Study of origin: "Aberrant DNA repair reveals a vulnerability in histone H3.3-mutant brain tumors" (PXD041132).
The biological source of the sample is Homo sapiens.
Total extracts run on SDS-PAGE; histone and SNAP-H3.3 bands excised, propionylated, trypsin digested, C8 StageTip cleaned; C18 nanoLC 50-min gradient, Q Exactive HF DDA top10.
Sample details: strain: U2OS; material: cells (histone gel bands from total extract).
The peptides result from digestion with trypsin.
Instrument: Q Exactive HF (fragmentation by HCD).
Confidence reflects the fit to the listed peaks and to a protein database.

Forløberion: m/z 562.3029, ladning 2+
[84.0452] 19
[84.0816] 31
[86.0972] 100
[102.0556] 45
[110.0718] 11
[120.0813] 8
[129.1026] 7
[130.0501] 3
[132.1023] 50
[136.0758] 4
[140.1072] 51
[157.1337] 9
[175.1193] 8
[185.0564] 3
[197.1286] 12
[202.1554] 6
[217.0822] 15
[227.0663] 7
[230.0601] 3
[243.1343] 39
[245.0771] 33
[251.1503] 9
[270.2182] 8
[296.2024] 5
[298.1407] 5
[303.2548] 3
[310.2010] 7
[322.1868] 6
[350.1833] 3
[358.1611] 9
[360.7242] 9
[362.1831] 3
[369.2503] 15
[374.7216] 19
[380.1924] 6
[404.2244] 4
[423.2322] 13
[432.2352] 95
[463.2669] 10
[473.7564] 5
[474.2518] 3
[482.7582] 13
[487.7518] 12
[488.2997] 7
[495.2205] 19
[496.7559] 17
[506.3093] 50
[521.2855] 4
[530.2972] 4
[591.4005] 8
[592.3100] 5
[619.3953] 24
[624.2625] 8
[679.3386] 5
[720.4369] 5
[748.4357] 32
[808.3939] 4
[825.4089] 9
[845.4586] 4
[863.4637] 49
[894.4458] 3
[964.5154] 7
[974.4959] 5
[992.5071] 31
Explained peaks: 132.1023 [y1 +L]; 369.2503 [b2 +K[Propionyl]K[Propionyl]]; 506.3093 [b3 +H]; 619.3953 [b4 +L]; 310.2010 [b4 2+]; 748.4357 [b5 +E]; 374.7216 [b5 2+]; 863.4637 [b6 +D]; 432.2352 [b6 2+]; 992.5071 [b7 +E]; 496.7559 [b7 2+]; 243.1343 [y2-H2O]; 358.1611 [y3-H2O]; 488.2997 [b3-H2O]; 845.4586 [b6-H2O]; 423.2322 [b6-H2O 2+]; 974.4959 [b7-H2O]; 487.7518 [b7-H2O 2+]; 157.1337 [a1]; 591.4005 [a4]; 720.4369 [a5]; 964.5154 [a7]; 217.0822 [internal ED-CO]; 227.0663 [internal ED-H2O]; 245.0771 [internal ED]; 251.1503 [internal HL]; 322.1868 [internal K[Propionyl]H]; 362.1831 [internal HLE-H2O]; 380.1924 [internal HLE]; 495.2205 [internal HLED]; 84.0452 [Imm-E-H2O]; 86.0972 [Imm-L/I]; 102.0556 [Imm-E]; 110.0718 [Imm-H]
Best candidate: K[Propionyl]K[Propionyl]HLEDEL
Estimated probability: 80%
Alternative assignments: [Propionyl]-KK[Propionyl]HLEDEL, 5%